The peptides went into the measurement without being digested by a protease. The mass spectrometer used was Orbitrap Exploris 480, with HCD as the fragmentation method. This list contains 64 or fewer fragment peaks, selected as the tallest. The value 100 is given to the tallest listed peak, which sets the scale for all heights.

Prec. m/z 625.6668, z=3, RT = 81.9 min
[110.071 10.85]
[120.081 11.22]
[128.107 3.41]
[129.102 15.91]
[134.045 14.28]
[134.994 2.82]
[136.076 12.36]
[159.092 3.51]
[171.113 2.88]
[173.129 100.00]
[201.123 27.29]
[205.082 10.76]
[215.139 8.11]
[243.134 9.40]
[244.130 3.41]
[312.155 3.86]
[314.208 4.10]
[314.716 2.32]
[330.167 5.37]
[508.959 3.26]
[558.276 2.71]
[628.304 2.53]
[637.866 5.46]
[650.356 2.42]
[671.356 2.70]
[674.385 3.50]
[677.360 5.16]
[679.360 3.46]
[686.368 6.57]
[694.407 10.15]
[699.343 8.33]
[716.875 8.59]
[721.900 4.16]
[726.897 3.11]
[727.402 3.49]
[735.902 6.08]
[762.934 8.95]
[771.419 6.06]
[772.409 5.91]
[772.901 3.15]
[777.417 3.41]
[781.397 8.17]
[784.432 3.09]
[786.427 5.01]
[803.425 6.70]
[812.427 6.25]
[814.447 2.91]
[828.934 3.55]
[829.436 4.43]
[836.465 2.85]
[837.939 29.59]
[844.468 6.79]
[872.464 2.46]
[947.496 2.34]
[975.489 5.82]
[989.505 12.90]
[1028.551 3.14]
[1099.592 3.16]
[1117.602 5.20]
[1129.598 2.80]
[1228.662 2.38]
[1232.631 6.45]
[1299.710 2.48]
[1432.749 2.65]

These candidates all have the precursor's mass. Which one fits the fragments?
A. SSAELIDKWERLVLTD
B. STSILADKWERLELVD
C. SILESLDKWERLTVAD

C.

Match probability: 99%
Peak assignments: 173.129 [a2]; 837.939 [y14++]; 201.123 [b2]; 134.045 [y1]; 989.505 [y8]; 205.082 [y2]; 243.134 [LE internal]; 716.875 [y12++]; 781.397 [y13++]; 215.139 [LT internal]; 803.425 [y7]; 1232.631 [y10]; 735.902 [b12++]; 330.167 [LES internal]; 1117.602 [y9]; 786.427 [b13++]; 829.436 [y14-H2O++ M+1]; 314.208 [b3]; 312.155 [LES-H2O internal]; 828.934 [y14-H2O++]; 159.092 [imm(W)]; 674.385 [y6]; 727.402 [b12-H2O++ M+1]; 679.360 [b11++]; 244.130 [DK internal]; 777.417 [b13-H2O++]; 1099.592 [y9-H2O]; 726.897 [b12-H2O++]; 171.113 [VA internal]; 1432.749 [y12]